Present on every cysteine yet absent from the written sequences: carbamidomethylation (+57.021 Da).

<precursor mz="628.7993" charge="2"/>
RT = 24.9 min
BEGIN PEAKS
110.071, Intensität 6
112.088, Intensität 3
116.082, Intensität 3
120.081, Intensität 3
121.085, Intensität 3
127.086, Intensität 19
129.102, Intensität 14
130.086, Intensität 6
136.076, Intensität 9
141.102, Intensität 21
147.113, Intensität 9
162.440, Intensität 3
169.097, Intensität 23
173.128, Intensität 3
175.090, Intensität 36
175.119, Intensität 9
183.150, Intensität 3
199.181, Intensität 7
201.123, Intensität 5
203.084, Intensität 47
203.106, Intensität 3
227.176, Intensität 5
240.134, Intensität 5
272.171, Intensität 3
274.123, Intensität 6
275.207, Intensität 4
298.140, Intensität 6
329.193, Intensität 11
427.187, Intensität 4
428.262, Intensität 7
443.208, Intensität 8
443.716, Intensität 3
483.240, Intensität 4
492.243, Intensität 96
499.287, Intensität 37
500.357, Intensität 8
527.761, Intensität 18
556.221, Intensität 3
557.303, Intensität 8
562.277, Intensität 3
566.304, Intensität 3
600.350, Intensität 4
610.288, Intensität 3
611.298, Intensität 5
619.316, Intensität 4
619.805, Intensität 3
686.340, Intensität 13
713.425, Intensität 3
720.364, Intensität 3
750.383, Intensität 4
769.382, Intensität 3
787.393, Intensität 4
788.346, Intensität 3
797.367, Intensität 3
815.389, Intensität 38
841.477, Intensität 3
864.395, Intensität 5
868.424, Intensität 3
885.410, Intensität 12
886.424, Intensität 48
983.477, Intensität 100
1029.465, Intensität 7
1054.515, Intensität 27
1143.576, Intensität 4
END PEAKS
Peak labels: immonium R-NH3 at 112.088, int. AP-CO at 141.102, int. AP at 169.097, a2 at 175.090, y1 at 175.119, b2 at 203.084, int. APA at 240.134, y2 at 272.171, b3 at 274.123, int. PAE at 298.140, y3 at 329.193, y4 at 428.262, y8²⁺ at 443.716, y9-H2O²⁺ at 483.240, y9²⁺ at 492.243, y10²⁺ at 527.761, int. PAEEE at 556.221, y5 at 557.303, y6 at 686.340, y7 at 815.389, y8-H2O at 868.424, y8 at 886.424, y9 at 983.477, y10 at 1054.515
Top hit: AMAPAEEEVGPR, very high, 99%
Calculated monoisotopic mass: 1255.5867 Da
Matched intensity: 69%
Cleavages seen: 10 of 11
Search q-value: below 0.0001
Order not fixed by the main ion series: A1-M2

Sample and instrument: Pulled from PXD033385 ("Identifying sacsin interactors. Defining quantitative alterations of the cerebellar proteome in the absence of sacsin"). Species listed for the study: Homo sapiens and Mus musculus. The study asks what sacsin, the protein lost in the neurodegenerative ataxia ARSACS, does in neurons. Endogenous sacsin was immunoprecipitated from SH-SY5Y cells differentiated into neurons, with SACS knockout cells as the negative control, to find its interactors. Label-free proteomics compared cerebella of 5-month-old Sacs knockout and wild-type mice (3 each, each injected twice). Sample details: strain: C57BL/6; material: cerebellum; genotype: wild type; extract: whole tissue lysate (8 M urea); method: Orbitrap Exploris 480. For digestion, trypsin was used. Peptide fragmentation: HCD.